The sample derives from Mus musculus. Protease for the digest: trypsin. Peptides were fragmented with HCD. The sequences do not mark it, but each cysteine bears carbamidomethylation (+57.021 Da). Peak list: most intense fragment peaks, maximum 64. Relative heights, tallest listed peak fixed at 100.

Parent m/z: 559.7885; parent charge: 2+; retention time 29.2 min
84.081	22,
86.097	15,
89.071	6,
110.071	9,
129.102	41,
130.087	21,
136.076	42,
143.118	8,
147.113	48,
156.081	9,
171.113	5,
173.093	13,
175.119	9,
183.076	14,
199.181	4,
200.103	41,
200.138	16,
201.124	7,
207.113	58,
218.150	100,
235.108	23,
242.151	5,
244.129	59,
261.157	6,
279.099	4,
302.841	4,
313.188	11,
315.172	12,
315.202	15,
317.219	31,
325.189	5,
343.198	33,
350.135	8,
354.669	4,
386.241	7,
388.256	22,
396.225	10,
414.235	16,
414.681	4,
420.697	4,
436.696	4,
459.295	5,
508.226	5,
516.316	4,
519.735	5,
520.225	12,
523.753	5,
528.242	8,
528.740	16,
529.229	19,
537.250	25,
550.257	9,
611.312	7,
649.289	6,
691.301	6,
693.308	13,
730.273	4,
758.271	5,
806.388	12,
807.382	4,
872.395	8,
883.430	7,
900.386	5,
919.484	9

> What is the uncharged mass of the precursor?
1117.562 Da [(m/z − 1.00728) × 2].

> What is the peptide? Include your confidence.
AQIISTDENK
ID confidence: 0.99
Next best: n/a

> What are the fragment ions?
y2-NH3	244.129
y1	147.113
y1-H2O	129.102
b2	200.103
imm(K-NH3)	84.081
y1-NH3	130.087
imm(L/I)	86.097
b2-NH3	183.076
y6	693.308
y7	806.388
b3	313.188
y8	919.484
y2	261.157

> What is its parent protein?
Tudor domain-containing protein 7 (Tdrd7, Q8K1H1), residues 520 to 529.